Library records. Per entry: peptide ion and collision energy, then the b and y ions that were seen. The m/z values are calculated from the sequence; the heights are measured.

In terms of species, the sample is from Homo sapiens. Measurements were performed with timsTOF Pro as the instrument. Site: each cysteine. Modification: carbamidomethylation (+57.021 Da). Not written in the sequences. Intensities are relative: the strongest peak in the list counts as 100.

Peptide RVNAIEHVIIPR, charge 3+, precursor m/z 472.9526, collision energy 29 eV
	[1032.595,6.1] = b9
	[976.594,12.1] = y8
	[919.511,6.1] = b8
	[863.510,73.3] = y7
	[820.442,43.6] = b7
	[734.467,30.9] = y6
	[683.383,63.6] = b6
	[630.875,46.1] = y11²⁺
	[597.408,45.5] = y5
	[573.343,38.8] = b10²⁺
	[554.341,34.5] = b5
	[498.340,61.8] = y4
	[460.259,31.5] = b8²⁺
	[441.257,100.0] = b4
	[410.725,40.6] = b7²⁺
	[385.256,38.2] = y3
	[370.220,13.9] = b3
	[367.737,28.5] = y6²⁺
	[272.172,35.8] = y2
	[256.177,13.3] = b2

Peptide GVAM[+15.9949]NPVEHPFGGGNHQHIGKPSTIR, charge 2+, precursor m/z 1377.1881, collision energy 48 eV
	[1136.653,51.8] = y10
	[871.536,17.9] = y8
	[758.452,100.0] = y7
	[701.430,50.0] = y6
	[573.336,19.6] = y5

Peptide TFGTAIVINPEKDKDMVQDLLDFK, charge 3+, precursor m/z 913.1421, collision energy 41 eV
	[1245.151,100.0] = y22²⁺
	[1222.623,48.8] = b22²⁺
	[1216.641,34.5] = y21²⁺
	[1166.117,15.5] = y20²⁺
	[1130.598,54.8] = y19²⁺
	[1108.571,28.6] = y9
	[1074.056,75.0] = y18²⁺
	[1024.522,14.3] = y17²⁺
	[977.530,29.8] = y8
	[967.980,48.8] = y16²⁺
	[930.482,31.0] = b17²⁺
	[910.959,53.6] = y15²⁺
	[862.432,59.5] = y14²⁺
	[690.382,42.8] = b7
	[635.376,34.5] = y5
	[591.314,28.6] = b6
	[522.292,78.6] = y4
	[478.230,53.6] = b5
	[407.193,70.2] = b4
	[306.145,85.7] = b3
	[294.181,91.7] = y2

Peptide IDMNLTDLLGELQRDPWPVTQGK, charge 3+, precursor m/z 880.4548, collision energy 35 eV
	[1263.636,19.0] = y22²⁺
	[1218.615,19.0] = b21²⁺
	[1206.123,38.9] = y21²⁺
	[1140.603,51.6] = y20²⁺
	[1083.581,34.9] = y19²⁺
	[1029.529,7.9] = b9
	[1027.521,44.4] = y9
	[1027.039,31.7] = y18²⁺
	[1006.001,20.6] = b17²⁺
	[976.515,33.3] = y17²⁺
	[919.002,32.5] = y16²⁺
	[916.444,9.5] = b8
	[912.494,32.5] = y8
	[862.460,48.4] = y15²⁺
	[806.922,79.3] = b14²⁺
	[805.918,16.7] = y14²⁺
	[803.360,18.2] = b7
	[712.886,7.9] = y12²⁺
	[688.333,7.9] = b6
	[656.344,45.2] = y11²⁺
	[629.362,60.3] = y6
	[592.315,19.0] = y10²⁺
	[587.286,31.0] = b5
	[514.264,28.6] = y9²⁺
	[474.202,39.7] = b4
	[456.751,35.7] = y8²⁺
	[433.241,8.7] = y4
	[408.224,8.7] = y7²⁺
	[360.159,20.6] = b3
	[229.118,100.0] = b2

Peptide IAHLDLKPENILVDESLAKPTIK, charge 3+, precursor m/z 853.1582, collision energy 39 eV
	[1456.852,12.4] = b13
	[1313.767,33.1] = y12
	[1222.692,13.6] = y22²⁺
	[1200.683,6.5] = y11
	[1187.173,5.9] = y21²⁺
	[1131.616,5.9] = b10
	[1118.644,20.1] = y20²⁺
	[1101.615,32.5] = y10
	[1062.102,14.8] = y19²⁺
	[1017.573,18.3] = b9
	[1004.588,27.8] = y18²⁺
	[986.541,57.4] = b18²⁺
	[951.023,52.1] = b17²⁺
	[948.046,13.6] = y17²⁺
	[894.481,47.9] = b16²⁺
	[883.999,52.1] = y16²⁺
	[857.545,29.6] = y8
	[850.965,24.3] = b15²⁺
	[791.477,37.9] = b7
	[786.443,46.1] = b14²⁺
	[770.513,26.0] = y7
	[728.930,40.2] = b13²⁺
	[679.396,56.8] = b12²⁺
	[663.382,66.8] = b6
	[657.429,6.5] = y6
	[657.387,24.3] = y12²⁺
	[622.854,40.8] = b11²⁺
	[600.845,29.0] = y11²⁺
	[586.392,39.1] = y5
	[566.311,32.0] = b10²⁺
	[551.311,24.3] = y10²⁺
	[550.298,28.4] = b5
	[493.798,29.6] = y9²⁺
	[458.297,100.0] = y4
	[444.769,29.0] = b8²⁺
	[435.271,40.8] = b4
	[429.276,20.7] = y8²⁺
	[361.245,13.6] = y3
	[322.187,38.5] = b3
	[260.197,23.7] = y2

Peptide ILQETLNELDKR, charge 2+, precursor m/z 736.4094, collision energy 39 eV
	[1245.643,19.3] = y10
	[1117.585,28.6] = y9
	[988.542,63.0] = y8
	[941.494,37.0] = b8
	[887.495,37.8] = y7
	[812.451,16.8] = b7
	[774.410,10.9] = y6
	[698.408,29.4] = b6
	[660.367,37.8] = y5
	[585.324,100.0] = b5
	[531.325,20.2] = y4
	[484.277,18.5] = b4
	[418.241,21.0] = y3
	[355.234,40.3] = b3
	[303.214,86.6] = y2
	[227.175,9.2] = b2

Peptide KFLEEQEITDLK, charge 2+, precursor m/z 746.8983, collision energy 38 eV
	[1364.694,42.7] = y11
	[1233.600,20.5] = b10
	[1217.626,35.9] = y10
	[1118.573,49.6] = b9
	[1104.542,32.5] = y9
	[1017.525,29.1] = b8
	[975.499,49.6] = y8
	[904.441,41.0] = b7
	[846.457,9.4] = y7
	[775.398,8.5] = b6
	[718.398,55.6] = y6
	[647.340,9.4] = b5
	[589.356,39.3] = y5
	[518.297,53.0] = b4
	[476.271,60.7] = y4
	[389.255,64.1] = b3
	[375.224,75.2] = y3
	[276.171,68.4] = b2
	[260.197,100.0] = y2

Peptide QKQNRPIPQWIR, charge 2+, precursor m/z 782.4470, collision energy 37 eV
	[909.531,54.2] = y7
	[865.500,29.2] = b7
	[752.416,13.9] = b6
	[699.394,38.9] = y5
	[655.363,36.1] = b5
	[474.282,100.0] = y3
	[385.219,45.8] = b3
	[288.203,58.3] = y2